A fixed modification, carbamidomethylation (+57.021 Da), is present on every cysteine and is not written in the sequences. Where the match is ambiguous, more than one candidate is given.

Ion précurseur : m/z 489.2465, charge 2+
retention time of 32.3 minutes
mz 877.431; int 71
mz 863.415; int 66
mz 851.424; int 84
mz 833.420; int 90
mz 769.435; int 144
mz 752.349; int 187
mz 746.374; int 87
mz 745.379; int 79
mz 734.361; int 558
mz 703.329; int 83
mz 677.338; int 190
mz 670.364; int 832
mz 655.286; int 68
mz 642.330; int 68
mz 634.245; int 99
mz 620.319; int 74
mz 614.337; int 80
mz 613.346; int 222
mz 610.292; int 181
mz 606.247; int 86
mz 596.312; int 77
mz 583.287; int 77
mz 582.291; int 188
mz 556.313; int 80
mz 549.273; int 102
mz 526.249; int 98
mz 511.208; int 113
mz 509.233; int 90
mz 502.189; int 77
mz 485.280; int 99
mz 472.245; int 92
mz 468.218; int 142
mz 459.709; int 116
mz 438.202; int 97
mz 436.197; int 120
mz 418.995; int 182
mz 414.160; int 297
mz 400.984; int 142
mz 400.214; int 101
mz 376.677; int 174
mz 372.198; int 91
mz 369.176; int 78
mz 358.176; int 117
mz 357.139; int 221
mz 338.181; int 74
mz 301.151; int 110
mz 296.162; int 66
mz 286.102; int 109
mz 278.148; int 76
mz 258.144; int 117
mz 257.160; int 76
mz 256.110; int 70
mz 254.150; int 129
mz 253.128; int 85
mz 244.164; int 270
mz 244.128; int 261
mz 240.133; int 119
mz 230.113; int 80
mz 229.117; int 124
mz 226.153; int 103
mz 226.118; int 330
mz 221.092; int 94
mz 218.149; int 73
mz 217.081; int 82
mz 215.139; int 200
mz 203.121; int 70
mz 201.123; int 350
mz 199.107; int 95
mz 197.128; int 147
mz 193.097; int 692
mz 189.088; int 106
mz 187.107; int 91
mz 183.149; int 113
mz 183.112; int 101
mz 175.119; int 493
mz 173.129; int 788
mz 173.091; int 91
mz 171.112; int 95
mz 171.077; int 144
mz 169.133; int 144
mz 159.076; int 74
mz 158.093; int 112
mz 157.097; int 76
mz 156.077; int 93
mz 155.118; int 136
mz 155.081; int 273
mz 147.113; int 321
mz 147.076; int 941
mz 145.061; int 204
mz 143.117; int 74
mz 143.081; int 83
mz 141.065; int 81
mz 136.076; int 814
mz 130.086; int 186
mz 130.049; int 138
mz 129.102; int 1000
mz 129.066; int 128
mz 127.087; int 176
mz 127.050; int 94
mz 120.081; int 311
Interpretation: [Carbamyl]-TVGGAINM[Oxidation]R
How sure: high, 85%
Error: +2.5 ppm
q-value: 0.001
Order not shown by the fragments: A5-I6, N7-M8
Explained peaks: b1 (145.061), y1-NH3 (158.093), y1 (175.119), b2-H2O (226.118), b2 (244.128), b3 (301.151), b4 (358.176), y3-CH4SO (372.198), y3 (436.197), y4-CH4SO (485.280), y6-CH4SO (613.346), y5 (620.319), y7-CH4SO (670.364), y6 (677.338), y7 (734.361), y8-CH4SO (769.435), y8 (833.420)

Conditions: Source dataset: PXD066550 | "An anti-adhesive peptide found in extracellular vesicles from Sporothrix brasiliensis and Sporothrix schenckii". The sample comes from Sporothrix sp. Proteolytic enzyme: trypsin. Spectra were acquired by HCD fragmentation; the instrument was Orbitrap Exploris 480.